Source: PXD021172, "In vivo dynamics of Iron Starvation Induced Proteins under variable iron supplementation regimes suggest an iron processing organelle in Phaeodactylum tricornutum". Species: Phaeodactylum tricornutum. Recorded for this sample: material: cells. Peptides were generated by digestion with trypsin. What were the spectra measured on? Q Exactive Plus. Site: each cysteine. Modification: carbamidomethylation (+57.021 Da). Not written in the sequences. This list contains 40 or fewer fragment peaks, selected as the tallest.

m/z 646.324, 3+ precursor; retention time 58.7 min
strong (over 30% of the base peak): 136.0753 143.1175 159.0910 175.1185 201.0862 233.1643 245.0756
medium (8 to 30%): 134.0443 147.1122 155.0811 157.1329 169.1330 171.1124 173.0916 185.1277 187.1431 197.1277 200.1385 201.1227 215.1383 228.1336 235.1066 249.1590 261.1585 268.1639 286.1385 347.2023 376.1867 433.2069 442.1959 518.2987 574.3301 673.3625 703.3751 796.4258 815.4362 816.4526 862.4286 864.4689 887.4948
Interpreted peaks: imm(Y) = 136.0753; y2-18 = 245.0756; a2 = 233.1643; y1 = 134.0443; internal LDG = 286.1385; b4 = 433.2069; b2 = 261.1585; internal PVA = 268.1639; b3 = 376.1867
Match: FLDGIYVSEKGPTPVAED [weak]
Measured neutral mass: 1935.950 Da
Probable second peptide in the scan: AVGATANAEYVAIENLATR (3+), giving b2 = 171.1124; y1 = 175.1185; b3 = 228.1336; y3 = 347.2023; y5 = 574.3301; y6 = 703.3751; y7 = 816.4526; y8 = 887.4948